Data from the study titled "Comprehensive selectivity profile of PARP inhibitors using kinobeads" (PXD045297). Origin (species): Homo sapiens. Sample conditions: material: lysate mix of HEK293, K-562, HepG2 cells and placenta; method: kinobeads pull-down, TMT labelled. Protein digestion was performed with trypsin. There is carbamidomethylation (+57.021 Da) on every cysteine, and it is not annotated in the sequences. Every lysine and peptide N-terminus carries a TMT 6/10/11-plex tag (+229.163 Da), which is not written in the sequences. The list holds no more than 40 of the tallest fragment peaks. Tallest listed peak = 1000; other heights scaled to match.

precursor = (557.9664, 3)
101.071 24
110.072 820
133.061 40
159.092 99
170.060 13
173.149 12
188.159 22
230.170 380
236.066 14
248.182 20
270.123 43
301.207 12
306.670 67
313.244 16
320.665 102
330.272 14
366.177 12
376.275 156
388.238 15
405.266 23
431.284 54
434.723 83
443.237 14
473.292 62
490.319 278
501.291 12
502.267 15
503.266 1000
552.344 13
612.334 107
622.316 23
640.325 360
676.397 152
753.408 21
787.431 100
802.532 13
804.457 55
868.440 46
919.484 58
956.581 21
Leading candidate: GTDHIDQWNK
Probability correct: 0.99
Formula: C68[13C]8H116N18[15N]2O22 | Monoisotopic mass: 1670.8782 Da | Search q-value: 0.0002 | Measured neutral mass: 1670.877 Da | Termini: one end was not made by the enzyme
Marked peaks: 376.275: y1; 490.319: y2; 676.397: y3; 804.457: y4; 919.484: y5; 388.238: b2; 503.266: b3; 640.325: b4; 320.665: b4++; 753.408: b5; 868.440: b6; 434.723: b6++; 473.292: y2-NH3; 787.431: y4-NH3; 622.316: b4-H2O; 612.334: a4; 366.177: int. DHI; 101.071: immonium Q; 110.072: immonium H; 159.092: immonium W; 230.170: whole tag